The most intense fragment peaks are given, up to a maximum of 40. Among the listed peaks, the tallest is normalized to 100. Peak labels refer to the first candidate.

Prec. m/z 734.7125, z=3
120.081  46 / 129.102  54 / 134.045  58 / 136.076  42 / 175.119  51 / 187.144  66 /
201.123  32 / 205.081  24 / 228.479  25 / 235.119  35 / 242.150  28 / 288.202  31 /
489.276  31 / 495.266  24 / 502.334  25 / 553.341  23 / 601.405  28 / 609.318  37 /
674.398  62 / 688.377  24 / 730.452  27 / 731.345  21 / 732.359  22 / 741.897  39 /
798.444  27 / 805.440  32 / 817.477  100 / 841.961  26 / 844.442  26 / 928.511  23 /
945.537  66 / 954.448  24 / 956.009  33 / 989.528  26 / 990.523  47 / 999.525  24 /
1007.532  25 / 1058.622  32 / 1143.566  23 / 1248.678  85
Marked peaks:
134.045  y1
136.076  imm(Y)
201.123  internal-LS
205.081  y2
235.119  internal-PH
242.150  internal-LQ
495.266  b8-H2O^2
674.398  b5
741.897  b12^2
798.444  b13^2
805.440  b6
841.961  b14^2
954.448  y9
956.009  b16^2
989.528  b8-H2O
999.525  b17^2
1007.532  b8
1248.678  b10
Assignment: RIYLQMTTLQPHLSLDSAD (0.99)
Formula: C96H156N26O31S; Calculated mass: 2201.1151 Da; Matched intensity: 44%; From protein: Structure-specific endonuclease subunit EME1 (EME1, Q96AY2); Order taken from the database: R1-Q5, L9-Q10, P11-H12, L15-D16
Likely also present: KAEDLSSLNGQLQSEVTLLR, charge 3, m/z 734.40; its peaks: y1 175.119, y2 288.202, y4 502.334, y5 601.405, y7 817.477, b8 844.442, y8 945.537, y9 1058.622, b11 1143.566

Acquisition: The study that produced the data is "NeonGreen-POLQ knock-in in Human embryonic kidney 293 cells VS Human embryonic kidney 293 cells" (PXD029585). Sample from Homo sapiens. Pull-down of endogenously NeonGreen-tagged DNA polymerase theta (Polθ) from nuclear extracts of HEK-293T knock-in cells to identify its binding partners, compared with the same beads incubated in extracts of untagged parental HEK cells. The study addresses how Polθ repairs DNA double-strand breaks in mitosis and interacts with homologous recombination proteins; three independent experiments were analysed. Experimental condition: strain: HEK-293T; material: nuclear extract; extract: mNeonGreen-Trap immunoprecipitation. The peptides result from digestion with trypsin. The spectra come from Orbitrap Exploris 480, and fragmentation was by HCD.